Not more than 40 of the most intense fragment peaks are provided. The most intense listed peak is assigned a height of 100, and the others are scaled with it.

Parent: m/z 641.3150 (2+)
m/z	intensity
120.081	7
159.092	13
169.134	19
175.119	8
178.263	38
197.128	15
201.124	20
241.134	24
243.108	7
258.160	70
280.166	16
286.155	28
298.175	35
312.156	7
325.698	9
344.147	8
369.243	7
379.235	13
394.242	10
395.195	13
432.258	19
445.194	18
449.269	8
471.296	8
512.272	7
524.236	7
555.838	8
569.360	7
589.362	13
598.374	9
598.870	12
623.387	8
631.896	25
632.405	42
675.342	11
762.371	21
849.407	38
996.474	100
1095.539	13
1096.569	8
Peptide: WVFSSGADGTVR, probability 0.99
Modified residues: none
Bonds covered: 7 of 11
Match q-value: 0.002
Stretches of unproven order: G6-D8, G9-V11
Fragment annotation: 120.081 immonium F, 159.092 immonium W, 175.119 y1, 201.124 TV internal, 258.160 a2, 286.155 b2, 432.258 y4, 675.342 y7, 762.371 y8, 849.407 y9, 996.474 y10, 1095.539 y11

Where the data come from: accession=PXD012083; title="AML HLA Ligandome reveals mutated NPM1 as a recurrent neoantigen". Origin (species): Homo sapiens. Recorded for this sample: clinical group: acute myeloid leukemia; extract: HLA-bound peptides (immunoprecipitation). Protease: none. Fragmentation by HCD.